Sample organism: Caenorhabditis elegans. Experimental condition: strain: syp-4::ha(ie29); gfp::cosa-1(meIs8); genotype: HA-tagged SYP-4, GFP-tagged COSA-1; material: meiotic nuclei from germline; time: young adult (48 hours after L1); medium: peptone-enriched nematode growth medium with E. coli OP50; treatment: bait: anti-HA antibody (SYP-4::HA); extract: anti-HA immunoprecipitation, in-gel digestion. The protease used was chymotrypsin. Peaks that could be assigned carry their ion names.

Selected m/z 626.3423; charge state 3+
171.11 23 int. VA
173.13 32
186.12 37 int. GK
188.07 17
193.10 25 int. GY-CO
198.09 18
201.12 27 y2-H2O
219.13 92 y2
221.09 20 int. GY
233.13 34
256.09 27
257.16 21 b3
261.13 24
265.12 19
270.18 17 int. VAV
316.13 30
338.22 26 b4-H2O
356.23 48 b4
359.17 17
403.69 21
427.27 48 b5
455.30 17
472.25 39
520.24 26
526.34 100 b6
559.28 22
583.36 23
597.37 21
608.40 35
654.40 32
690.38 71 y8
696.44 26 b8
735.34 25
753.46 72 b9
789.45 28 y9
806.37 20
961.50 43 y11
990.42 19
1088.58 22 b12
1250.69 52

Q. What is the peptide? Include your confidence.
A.
  AGKVAVVAGYGDVGKGSAASL 98%

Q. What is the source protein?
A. Adenosylhomocysteinase (ahcy-1, P27604), residues 214 to 234.

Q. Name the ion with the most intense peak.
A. What appears at m/z 526.34 is b6, namely the first 6 residues (AGKVAV), charge 1+.

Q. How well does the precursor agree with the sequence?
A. Expected m/z 626.3424; deviation -0.2 ppm.